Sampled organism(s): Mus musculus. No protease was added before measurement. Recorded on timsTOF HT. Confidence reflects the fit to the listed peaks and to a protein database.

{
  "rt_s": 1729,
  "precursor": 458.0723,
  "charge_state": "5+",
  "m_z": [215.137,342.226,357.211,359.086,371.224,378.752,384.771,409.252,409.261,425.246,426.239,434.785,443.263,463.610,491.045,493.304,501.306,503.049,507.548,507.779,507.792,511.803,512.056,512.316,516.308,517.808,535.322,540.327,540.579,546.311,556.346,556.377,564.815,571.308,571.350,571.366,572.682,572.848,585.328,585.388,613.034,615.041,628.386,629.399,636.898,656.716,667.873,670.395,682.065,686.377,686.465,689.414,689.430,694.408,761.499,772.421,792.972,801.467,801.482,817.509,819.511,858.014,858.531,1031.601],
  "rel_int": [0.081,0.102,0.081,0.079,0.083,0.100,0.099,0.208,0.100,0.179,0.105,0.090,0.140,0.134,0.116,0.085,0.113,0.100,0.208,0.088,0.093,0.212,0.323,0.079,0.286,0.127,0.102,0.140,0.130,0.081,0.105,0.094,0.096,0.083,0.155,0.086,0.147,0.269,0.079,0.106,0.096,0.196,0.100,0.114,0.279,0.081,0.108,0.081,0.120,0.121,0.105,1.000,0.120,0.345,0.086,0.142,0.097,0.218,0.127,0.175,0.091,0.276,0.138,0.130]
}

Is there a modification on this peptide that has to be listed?
Yes, the peptide carries acetylation on the N-terminus.

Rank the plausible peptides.
[Acetyl]-SLSNKLTLDKLDVKGKRVVM, firm

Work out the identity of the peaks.
a2+	215.137
internal-GKR	342.226
internal-LDK	357.211
y7++	409.261
internal-LSNK	443.263
b9++	507.779
y9-NH3++	507.792
y9++	516.308
y10++	572.848
y16+++	615.041
y11-NH3++	628.386
y11++	636.898
y18+++	682.065
y6+	689.414
y12++	694.408
y14-NH3++	792.972
y14++	801.467
y7+	817.509
y15++	858.014
y9+	1031.601